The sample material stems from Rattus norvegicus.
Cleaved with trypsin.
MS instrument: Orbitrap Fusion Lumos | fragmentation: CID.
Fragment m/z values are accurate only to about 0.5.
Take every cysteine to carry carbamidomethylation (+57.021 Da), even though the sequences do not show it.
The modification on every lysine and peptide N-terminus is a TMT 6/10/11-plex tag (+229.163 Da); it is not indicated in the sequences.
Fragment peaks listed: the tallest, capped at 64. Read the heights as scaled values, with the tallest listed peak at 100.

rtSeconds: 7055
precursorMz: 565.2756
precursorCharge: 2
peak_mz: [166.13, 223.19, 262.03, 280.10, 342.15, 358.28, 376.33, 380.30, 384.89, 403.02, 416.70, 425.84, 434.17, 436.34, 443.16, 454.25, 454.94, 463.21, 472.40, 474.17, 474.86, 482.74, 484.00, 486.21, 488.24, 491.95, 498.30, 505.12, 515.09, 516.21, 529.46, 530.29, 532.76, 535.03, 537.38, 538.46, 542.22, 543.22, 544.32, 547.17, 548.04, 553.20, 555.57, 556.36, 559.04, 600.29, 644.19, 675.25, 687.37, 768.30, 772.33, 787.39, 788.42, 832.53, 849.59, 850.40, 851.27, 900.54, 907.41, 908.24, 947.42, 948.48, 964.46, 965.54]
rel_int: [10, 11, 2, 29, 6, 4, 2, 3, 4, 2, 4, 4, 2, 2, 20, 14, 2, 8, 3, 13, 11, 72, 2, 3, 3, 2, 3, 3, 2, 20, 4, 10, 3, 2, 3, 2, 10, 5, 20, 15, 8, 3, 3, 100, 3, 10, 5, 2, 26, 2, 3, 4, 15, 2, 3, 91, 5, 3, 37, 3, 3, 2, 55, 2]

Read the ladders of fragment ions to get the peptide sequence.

Precursor: m/z 565.2756; charge: 2+; neutral mass: 1128.537 Da.

Beginning at water plus a proton (19.018), read the y ions from the C-terminus:
y1 166.13: +147.11 = F
y2 223.19: +57.06 = G
y3 280.10: +56.91 = G
y4 443.16: +163.06 = Y
y5 530.29: +87.13 = S
y6 644.19: +113.90 = N
y7 772.33: +128.14 = Q
Interval from the last y ion to the full peptide (MH+): 357.21 = Q with the terminal +229.16

b-ion ladder, read starting at the N-terminus, from a single proton (1.007):
b1 358.28: +357.27 = Q with the terminal +229.16
b2 486.21: +127.93 = Q
b3 600.29: +114.08 = N
b4 687.37: +87.08 = S
b5 850.40: +163.03 = Y
b6 907.41: +57.01 = G
b7 964.46: +57.05 = G
Delta (MH+ - H2O - last b): 147.07 = F

The assignment is QQNSYGGF, and calculation gives its mass as 1128.540 Da.

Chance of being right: 0.99
Ions assigned:
  166.13 y(1) +F
  223.19 y(2) +G
  280.10 y(3) +G
  443.16 y(4) +Y
  530.29 y(5) +S
  644.19 y(6) +N
  772.33 y(7) +Q
  358.28 b(1) +Q
  486.21 b(2) +Q
  600.29 b(3) +N
  687.37 b(4) +S
  850.40 b(5) +Y
  907.41 b(6) +G
  964.46 b(7) +G
  262.03 y(3)-H2O
  947.42 b(7)-NH3
  556.36 p-H2O(2+)
  851.27 b(5) 13C
  908.24 b(6) 13C
  965.54 b(7) 13C